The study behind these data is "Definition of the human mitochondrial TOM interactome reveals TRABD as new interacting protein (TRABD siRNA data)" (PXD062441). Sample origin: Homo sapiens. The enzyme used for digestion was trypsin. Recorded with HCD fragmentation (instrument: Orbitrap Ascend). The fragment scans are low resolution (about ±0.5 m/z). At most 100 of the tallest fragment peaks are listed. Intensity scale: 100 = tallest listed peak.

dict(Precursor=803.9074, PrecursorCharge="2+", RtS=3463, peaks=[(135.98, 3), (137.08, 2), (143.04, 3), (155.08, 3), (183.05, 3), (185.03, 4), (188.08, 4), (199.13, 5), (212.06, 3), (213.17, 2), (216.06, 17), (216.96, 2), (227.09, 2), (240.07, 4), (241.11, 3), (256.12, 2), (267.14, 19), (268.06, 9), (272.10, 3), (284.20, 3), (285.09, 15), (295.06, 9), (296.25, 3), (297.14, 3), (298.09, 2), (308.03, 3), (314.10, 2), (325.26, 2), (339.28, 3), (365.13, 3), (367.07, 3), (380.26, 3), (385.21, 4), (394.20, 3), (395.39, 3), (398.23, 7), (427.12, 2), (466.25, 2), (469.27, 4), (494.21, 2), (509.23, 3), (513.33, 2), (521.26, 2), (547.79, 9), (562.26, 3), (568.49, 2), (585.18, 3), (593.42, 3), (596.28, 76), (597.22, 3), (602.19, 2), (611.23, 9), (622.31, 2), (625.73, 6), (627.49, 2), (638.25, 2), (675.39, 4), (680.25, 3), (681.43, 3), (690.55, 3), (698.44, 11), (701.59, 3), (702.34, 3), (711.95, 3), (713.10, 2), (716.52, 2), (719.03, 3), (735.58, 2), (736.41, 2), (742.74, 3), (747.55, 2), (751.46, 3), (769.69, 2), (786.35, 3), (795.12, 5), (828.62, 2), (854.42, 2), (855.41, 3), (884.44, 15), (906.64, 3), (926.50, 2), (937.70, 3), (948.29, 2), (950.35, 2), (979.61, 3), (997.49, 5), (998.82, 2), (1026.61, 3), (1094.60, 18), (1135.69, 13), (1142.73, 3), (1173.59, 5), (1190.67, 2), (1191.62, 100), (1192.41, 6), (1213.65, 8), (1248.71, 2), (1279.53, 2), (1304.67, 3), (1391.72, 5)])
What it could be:
1) NTSLPPLWSPEAER[Label:13C(6)15N(4)]	very high
Formula: C65[13C]6H109N15[15N]4O23
Theoretical neutral mass: 1605.8026 Da
Precursor error: -1.5 ppm
Explained intensity: 54%
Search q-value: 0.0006
Protein's organism: Homo sapiens
Precursor neutral mass: 1605.800 Da
Assigned peaks:
314.10 → y2
385.21 → y3
611.23 → y5
698.44 → y6
884.44 → y7
997.49 → y8
1094.60 → y9
547.79 → y9(2+)
1191.62 → y10
596.28 → y10(2+)
1304.67 → y11
1391.72 → y12
216.06 → b2
513.33 → b5
297.14 → y2-17
1173.59 → y10-18
199.13 → b2-17
285.09 → b3-18
398.23 → b4-18
188.08 → a2